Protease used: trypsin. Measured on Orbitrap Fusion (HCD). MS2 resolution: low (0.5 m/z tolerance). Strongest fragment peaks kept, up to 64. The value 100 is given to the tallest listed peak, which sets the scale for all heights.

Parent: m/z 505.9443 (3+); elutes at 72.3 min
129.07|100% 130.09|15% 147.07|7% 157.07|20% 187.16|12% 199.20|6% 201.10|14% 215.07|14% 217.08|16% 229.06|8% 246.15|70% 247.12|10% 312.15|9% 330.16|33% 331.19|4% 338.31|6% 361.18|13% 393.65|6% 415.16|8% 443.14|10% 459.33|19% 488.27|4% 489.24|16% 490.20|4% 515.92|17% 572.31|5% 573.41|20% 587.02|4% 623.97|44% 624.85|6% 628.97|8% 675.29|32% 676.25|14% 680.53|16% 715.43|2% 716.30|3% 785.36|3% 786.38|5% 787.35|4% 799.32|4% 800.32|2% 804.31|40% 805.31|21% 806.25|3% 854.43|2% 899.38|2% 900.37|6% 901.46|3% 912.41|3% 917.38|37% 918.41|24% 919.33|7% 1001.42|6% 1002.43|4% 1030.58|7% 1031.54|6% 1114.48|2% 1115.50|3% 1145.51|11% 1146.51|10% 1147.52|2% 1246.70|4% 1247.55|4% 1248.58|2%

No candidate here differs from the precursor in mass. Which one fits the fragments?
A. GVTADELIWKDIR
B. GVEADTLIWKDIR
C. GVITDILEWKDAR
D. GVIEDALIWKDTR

Option C: GVITDILEWKDAR.

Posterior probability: 99%
Explained peaks: y2 at 246.15; y3 at 361.18; y4 at 489.24; y5 at 675.29; y6 at 804.31; y7 at 917.38; y7 2+ at 459.33; y8 at 1030.58; y8 2+ at 515.92; y9 at 1145.51; y9 2+ at 573.41; y10 at 1246.70; y10 2+ at 623.97; y11 2+ at 680.53; b2 at 157.07; y2-NH3 at 229.06; y6-H2O at 786.38; y6-H2O 2+ at 393.65; y7-H2O at 899.38; y7-NH3 at 900.37; a2 at 129.07; y4 M+1 at 490.20; y5 M+1 at 676.25; y6 M+1 at 805.31; y7-NH3 M+1 at 901.46; y7 M+1 at 918.41; y9 M+1 at 1146.51; y10 M+1 at 1247.55